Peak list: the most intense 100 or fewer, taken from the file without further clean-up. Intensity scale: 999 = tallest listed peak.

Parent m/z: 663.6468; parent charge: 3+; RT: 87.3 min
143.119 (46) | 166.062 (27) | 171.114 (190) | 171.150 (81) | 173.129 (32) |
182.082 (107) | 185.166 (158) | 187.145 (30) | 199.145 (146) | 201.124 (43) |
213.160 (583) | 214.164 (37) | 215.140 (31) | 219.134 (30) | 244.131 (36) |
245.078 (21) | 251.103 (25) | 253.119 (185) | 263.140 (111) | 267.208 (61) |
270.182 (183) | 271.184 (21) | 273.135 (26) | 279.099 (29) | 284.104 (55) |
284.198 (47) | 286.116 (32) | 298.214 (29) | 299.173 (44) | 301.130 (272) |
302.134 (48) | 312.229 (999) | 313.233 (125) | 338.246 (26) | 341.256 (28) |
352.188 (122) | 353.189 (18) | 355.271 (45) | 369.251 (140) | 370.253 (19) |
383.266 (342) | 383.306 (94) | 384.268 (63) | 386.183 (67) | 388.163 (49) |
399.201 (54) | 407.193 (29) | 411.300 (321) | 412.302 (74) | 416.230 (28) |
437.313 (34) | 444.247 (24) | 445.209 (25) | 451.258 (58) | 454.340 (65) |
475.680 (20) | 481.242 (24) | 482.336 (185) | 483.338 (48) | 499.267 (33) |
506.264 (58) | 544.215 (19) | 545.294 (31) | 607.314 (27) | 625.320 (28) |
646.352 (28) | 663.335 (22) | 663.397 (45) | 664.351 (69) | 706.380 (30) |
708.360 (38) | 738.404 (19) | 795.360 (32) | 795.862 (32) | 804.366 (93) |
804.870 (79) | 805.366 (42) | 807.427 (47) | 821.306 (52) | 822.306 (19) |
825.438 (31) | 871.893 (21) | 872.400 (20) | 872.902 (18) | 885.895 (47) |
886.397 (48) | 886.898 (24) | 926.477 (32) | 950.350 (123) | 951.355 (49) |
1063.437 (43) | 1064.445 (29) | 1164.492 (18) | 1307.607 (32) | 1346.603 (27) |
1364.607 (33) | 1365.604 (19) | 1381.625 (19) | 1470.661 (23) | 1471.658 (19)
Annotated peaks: 219.134 -> y2, 625.320 -> y5, 738.404 -> y6, 825.438 -> y7, 926.477 -> y8, 301.130 -> b2, 388.163 -> b3, 821.306 -> b8, 950.350 -> b9, 475.680 -> b9^2+, 1063.437 -> b10, 1164.492 -> b11, 1364.607 -> b13, 804.366 -> b15^2+, 885.895 -> b16^2+, 201.124 -> y2-H2O, 607.314 -> y5-H2O, 807.427 -> y7-H2O, 544.215 -> b5-H2O, 1346.603 -> b13-H2O, 795.360 -> b15-H2O^2+, 273.135 -> a2, 302.134 -> b2 iso1, 795.862 -> b15-H2O^2+ iso1, 804.870 -> b15^2+ iso1, 805.366 -> b15^2+ iso2, 822.306 -> b8 iso1, 886.397 -> b16^2+ iso1, 886.898 -> b16^2+ iso2, 951.355 -> b9 iso1, 1064.445 -> b10 iso1, 1365.604 -> b13 iso1
Best hit: YHSSSSGDELTSLKDYVT (confidence 99%)
Elemental formula: C85H129N21O34
Theoretical neutral mass: 1987.9011 Da
Explained intensity: 20%
Bond coverage: 10 of 17
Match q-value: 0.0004
Measured neutral mass: 1987.919 Da
Order not fixed by the main ion series: Y1-H2, S4-D8, K14-D15, V17-T18

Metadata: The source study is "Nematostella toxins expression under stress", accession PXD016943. The sample is from Nematostella vectensis. The sample: material: whole polyps (3 females pooled); strain: North Carolina population; treatment: control (20 °C, normal conditions). Proteins were subjected to digestion with trypsin. MS instrument: Q Exactive | fragmentation: HCD.